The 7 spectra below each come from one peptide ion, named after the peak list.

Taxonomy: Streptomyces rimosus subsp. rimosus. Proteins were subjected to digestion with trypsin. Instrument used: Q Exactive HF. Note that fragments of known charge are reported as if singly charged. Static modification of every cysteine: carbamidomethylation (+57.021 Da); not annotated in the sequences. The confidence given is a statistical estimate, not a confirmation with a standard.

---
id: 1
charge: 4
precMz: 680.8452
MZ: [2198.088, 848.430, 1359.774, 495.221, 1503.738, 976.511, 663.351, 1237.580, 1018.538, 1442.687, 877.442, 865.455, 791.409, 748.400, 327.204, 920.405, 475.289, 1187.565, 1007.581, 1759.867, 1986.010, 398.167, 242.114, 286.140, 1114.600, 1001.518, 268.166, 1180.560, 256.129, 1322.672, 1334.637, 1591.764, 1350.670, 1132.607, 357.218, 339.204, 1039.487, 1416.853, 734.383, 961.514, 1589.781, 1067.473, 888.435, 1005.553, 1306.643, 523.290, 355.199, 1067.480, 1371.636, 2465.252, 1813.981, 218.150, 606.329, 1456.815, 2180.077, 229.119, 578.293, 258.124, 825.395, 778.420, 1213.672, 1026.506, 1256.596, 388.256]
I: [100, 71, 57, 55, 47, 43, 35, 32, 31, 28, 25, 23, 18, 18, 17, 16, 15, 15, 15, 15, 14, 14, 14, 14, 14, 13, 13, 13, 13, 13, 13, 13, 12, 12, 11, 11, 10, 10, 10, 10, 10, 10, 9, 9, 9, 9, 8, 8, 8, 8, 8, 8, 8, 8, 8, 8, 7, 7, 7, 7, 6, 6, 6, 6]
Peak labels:
218.150: y2
242.114: internal SPG
256.129: b3
268.166: internal PGI
355.199: internal SPGI
388.256: y4
475.289: y5
523.290: b6
606.329: y6
663.351: y7
734.383: y8
791.409: y9
848.430: y10
961.514: y11
1001.518: y12-NH3
1018.538: y12
1114.600: y13-NH3
1442.687: b14
1759.867: b17
1986.010: y20
2180.077: y22-H2O
2198.088: y22
2465.252: y25
Ranking:
#1 APSPGIPDAMDRPHFIGIGGAGMSGIAK 99%
Mass error: -2.1 ppm
Protein match: UDP-N-acetylmuramate--L-alanine ligase (murC, A0ABY3YWV4)
Protein's organism: Streptomyces rimosus

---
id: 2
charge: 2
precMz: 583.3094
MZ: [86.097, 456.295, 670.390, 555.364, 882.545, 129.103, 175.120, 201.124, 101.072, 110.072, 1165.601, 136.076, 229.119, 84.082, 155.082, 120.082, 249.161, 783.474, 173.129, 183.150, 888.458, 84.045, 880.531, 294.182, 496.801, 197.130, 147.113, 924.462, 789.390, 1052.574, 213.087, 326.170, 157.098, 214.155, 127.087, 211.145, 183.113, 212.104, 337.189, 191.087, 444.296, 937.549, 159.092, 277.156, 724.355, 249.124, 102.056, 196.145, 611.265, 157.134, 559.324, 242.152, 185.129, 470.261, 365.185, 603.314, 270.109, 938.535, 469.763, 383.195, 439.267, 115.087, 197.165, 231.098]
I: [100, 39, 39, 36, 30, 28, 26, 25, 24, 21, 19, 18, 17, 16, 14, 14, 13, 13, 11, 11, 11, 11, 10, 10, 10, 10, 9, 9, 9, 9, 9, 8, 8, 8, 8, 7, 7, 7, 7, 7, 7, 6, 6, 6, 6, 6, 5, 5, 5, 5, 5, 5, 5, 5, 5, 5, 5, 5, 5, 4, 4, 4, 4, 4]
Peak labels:
84.045: Imm-Q-NH3
84.082: Imm-K-NH3
86.097: Imm-L/I
101.072: a1
120.082: Imm-F
129.103: y1-H2O
147.113: y1
214.155: a2
242.152: b2
277.156: y2-NH3
294.182: y2
611.265: y5
670.390: b6
724.355: y6
924.462: y8
Ranking:
#1 QLSLLDSDFK 99%
Mass error: +1.4 ppm
Protein match: Heparin-binding hemagglutinin (SRIMR7_16765, A0ABY3Z1H7)
Protein's organism: Streptomyces rimosus

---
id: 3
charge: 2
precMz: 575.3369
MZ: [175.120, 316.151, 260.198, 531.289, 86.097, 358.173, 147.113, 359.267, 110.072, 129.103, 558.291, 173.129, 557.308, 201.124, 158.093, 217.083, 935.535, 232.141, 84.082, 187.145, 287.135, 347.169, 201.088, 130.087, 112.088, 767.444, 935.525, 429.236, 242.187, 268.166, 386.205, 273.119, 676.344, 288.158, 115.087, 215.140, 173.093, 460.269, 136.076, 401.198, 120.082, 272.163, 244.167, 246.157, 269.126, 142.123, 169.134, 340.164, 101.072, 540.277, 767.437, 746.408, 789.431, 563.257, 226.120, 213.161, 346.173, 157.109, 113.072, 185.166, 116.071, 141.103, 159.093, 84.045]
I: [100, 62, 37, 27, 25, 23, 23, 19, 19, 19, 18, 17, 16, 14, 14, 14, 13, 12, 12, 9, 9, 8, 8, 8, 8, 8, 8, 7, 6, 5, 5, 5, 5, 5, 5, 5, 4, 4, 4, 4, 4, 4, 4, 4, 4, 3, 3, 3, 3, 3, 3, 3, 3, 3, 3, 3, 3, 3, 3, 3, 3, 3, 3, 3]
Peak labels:
84.045: Imm-E-H2O
84.082: Imm-K-NH3
86.097: Imm-L/I
101.072: Imm-Q
110.072: Imm-H
129.103: y1-H2O
130.087: y1-NH3
147.113: y1
187.145: a2
215.140: b2
242.187: y2-H2O
260.198: y2
563.257: internal PAHEQ
676.344: internal PAHEQL
767.444: y6
935.535: y8
Ranking:
#1 LTPAHEQLIK 90%
Mass error: +3.4 ppm
Protein match: Acetate operon repressor (iclR4, A0ABY3Z9E7)
Protein's organism: Streptomyces rimosus

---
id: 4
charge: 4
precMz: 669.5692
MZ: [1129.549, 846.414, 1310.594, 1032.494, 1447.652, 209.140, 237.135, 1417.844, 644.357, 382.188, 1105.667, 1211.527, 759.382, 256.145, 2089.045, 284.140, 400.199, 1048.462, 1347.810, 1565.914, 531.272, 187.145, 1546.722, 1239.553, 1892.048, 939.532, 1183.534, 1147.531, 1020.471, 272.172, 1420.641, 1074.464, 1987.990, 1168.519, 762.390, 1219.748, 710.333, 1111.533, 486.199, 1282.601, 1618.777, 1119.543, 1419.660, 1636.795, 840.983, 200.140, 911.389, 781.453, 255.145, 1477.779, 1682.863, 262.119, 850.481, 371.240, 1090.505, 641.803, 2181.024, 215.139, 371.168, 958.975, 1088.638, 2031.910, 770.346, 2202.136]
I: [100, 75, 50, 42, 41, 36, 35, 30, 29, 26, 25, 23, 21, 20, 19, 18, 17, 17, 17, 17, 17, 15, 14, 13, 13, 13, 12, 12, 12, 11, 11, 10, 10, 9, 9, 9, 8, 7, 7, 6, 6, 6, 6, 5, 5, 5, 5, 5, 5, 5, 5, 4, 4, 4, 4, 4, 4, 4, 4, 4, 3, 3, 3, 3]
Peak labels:
209.140: a2
237.135: b2
255.145: y2-NH3
256.145: internal PW-CO
262.119: internal GGF
272.172: y2
284.140: internal PW
371.240: y3
382.188: b3-H2O
400.199: b3
486.199: internal PWSD
531.272: y4
644.357: y5
759.382: y6
770.346: b7
846.414: y7
1032.494: y8
1111.533: y9-H2O
1129.549: y9
1168.519: b11
1239.553: b12
1282.601: a13
1310.594: b13
1419.660: a14
1447.652: b14
1546.722: b15
2031.910: b19
Ranking:
#1 HVYPTGDGGFHAAHVPWSDLCVPR 99%
Mass error: -0.8 ppm
Protein match: Decarbamoylnovobiocin carbamoyltransferase (novN, A0ABY3YVV6)
Protein's organism: Streptomyces rimosus

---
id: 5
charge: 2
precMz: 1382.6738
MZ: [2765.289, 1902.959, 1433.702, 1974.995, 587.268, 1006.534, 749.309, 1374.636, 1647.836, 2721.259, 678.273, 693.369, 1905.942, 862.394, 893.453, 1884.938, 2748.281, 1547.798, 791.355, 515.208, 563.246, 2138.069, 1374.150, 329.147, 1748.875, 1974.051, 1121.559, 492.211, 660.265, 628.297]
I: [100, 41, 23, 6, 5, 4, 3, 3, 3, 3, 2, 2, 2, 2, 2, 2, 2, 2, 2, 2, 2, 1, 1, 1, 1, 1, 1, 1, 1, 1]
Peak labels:
628.297: b7
693.369: y6
791.355: b8
862.394: b9
893.453: y8
1006.534: y9
1121.559: y10
1433.702: y14
1647.836: y16
1748.875: y17
1884.938: y19-H2O
1902.959: y19
Ranking:
#1 AAIDAGEYAPGTTLPSGADIAENYGLAR 90%
Mass error: -0.8 ppm
Protein match: HTH-type transcriptional regulator YegW (yegW, A0ABY3Z6J0)
Protein's organism: Streptomyces rimosus

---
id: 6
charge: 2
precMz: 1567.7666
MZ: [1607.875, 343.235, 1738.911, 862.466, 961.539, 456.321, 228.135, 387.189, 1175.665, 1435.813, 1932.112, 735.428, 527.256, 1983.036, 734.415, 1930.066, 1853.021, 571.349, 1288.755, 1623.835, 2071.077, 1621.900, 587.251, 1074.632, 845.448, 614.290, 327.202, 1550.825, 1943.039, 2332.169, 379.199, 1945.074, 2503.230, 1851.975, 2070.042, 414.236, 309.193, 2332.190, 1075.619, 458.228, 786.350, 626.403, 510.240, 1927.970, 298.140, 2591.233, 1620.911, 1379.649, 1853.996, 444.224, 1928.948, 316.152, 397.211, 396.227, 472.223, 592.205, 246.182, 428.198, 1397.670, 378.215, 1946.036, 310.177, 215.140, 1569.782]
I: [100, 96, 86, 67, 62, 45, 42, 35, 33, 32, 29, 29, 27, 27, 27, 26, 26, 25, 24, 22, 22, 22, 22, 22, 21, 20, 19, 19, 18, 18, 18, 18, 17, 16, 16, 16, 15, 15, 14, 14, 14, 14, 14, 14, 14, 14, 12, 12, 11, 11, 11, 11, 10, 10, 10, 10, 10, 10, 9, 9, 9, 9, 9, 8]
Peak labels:
215.140: internal LT
228.135: b2
246.182: y2
309.193: b3-H2O
310.177: b3-NH3
327.202: b3
343.235: y3
396.227: b4-H2O
397.211: b4-NH3
414.236: b4
456.321: y4
527.256: b5-H2O
571.349: y5
614.290: b6-H2O
734.415: y6
786.350: b8-H2O
845.448: y7-NH3
862.466: y7
961.539: y8
1074.632: y9
1175.665: y10
1288.755: y11
1435.813: y12
1550.825: y13
1607.875: y14
1738.911: y15
1851.975: y16
1983.036: y17
2070.042: y18
2503.230: y23
Ranking:
#1 QVVSMSGDGGFSMLMGDFLTLVQYDLPVK 99%
Mass error: +0.4 ppm
Protein match: Pyruvate dehydrogenase (Ubiquinone) (poxB, A0ABY3YVT6)
Protein's organism: Streptomyces rimosus

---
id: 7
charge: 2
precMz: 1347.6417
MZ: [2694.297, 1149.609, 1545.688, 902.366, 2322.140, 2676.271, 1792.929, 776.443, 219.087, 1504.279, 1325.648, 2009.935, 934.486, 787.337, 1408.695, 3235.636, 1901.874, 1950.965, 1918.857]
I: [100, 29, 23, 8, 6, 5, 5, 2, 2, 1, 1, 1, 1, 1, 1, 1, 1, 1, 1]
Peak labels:
776.443: y7
787.337: b6
902.366: b7
1149.609: y10
1408.695: y13
1545.688: b14
1792.929: y17
1918.857: b17
2322.140: y21
2694.297: prec
Ranking:
#1 WADREEDITAVSGDPFEVGQVFAR 90%
Mass error: -1.2 ppm
Protein match: NYN domain protein (SRIMR7_30740, A0ABY3Z8W1)
Protein's organism: Streptomyces rimosus